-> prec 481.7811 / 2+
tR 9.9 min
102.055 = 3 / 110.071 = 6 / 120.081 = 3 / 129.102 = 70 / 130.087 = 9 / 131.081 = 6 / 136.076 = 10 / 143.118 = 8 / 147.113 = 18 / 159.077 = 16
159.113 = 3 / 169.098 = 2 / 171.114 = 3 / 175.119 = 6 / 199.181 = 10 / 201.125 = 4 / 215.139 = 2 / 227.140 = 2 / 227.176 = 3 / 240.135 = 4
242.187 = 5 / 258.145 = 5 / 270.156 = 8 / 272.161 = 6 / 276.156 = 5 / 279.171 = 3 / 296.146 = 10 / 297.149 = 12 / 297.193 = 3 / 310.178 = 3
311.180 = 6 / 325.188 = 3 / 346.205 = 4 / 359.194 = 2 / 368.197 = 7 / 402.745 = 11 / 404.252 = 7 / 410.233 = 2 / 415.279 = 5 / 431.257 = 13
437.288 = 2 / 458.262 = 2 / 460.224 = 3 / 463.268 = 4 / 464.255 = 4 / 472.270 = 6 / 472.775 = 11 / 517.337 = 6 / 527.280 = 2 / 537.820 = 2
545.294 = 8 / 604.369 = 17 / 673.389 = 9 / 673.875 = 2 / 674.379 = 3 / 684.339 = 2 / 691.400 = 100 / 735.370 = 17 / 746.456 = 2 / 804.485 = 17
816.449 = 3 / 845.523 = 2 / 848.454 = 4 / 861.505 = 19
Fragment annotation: [(102.06, "immonium E"), (129.10, "y1-H2O"), (130.09, "y1-NH3"), (131.08, "a2"), (143.12, "GI-CO internal"), (147.11, "y1"), (159.08, "b2"), (171.11, "GI internal"), (201.13, "IS internal"), (242.19, "LK internal"), (258.15, "y2-H2O"), (272.16, "b3"), (276.16, "y2"), (346.21, "y6++"), (359.19, "b4"), (402.75, "y7++"), (404.25, "y3"), (431.26, "y8++"), (458.26, "SLKE internal"), (472.78, "p-H2O++"), (517.34, "y4"), (604.37, "y5"), (673.39, "y6-H2O"), (674.38, "y6-NH3"), (691.40, "y6"), (804.49, "y7"), (816.45, "b8"), (861.51, "y8")]
Best match: TGISSLKEK
Certainty: 99%
Alternatives: none
Molecular formula: C41H75N11O15 | Theoretical neutral mass: 961.5444 Da | Share of listed intensity explained: 68% | Observed mass: 961.548 Da | Stretches of unproven order: none

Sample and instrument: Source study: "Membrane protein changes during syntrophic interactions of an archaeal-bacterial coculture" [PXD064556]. Species in the dataset: Nitratidesulfovibrio vulgaris str. Hildenborough and Methanococcus maripaludis S2. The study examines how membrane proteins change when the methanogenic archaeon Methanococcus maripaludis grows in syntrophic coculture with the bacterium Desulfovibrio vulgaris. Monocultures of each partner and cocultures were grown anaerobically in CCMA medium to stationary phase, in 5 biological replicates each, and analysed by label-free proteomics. Conditions of this sample: treatment: monoculture; material: whole cells; medium: CCMA medium, anaerobic, 37 °C; time: stationary phase. Proteolysis: trypsin. Fragmentation was carried out by HCD, with Orbitrap Exploris 480 as the instrument.